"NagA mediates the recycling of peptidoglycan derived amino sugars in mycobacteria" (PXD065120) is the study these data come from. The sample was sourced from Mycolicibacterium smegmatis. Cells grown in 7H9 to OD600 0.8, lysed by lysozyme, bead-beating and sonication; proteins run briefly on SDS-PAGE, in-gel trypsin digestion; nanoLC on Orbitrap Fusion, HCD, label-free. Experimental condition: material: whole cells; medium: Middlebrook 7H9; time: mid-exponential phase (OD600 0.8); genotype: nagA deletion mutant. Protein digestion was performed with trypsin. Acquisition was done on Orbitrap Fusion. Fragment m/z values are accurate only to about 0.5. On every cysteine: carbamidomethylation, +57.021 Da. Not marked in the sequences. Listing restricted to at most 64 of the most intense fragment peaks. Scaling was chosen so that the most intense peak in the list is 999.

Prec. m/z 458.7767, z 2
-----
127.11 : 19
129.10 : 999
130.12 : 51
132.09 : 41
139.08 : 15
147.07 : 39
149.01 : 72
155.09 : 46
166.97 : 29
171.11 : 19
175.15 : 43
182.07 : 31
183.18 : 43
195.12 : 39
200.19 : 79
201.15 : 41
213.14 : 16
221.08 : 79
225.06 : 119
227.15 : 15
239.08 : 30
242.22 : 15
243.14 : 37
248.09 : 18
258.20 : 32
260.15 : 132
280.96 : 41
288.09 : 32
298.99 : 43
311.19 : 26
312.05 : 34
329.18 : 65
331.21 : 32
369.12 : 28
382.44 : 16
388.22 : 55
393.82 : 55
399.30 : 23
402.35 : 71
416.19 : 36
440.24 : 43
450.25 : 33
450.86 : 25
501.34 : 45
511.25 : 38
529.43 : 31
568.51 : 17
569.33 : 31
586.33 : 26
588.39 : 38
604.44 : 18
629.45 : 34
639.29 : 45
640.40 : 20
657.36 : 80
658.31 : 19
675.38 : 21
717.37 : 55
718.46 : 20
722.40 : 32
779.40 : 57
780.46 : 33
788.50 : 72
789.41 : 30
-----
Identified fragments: y1 +L at 132.09, y2 +K at 260.15, y3 +A at 331.21, y6 +SLG at 588.39, y7 +E at 717.37, y8 +A at 788.50, b2 +KA at 200.19, b3 +E at 329.18, b4 +S at 416.19, b5 +L at 529.43, b6 +G at 586.33, b7 +A at 657.36, y2-H2O at 242.22, y2-NH3 at 243.14, b2-H2O at 182.07, b2-NH3 at 183.18, b3-H2O at 311.19, b5-H2O at 511.25, b6-NH3 at 569.33, b7-H2O at 639.29, b7 isotope at 658.31, y7 isotope at 718.46, y8 isotope at 789.41
Peptide: KAESLGAKL
Match probability: 99%
Not ruled out: none in contention
Mods: none; Elemental formula: C40H73N11O13; Cleavages seen: 8 of 8; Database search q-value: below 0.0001; Stretches of unproven order: none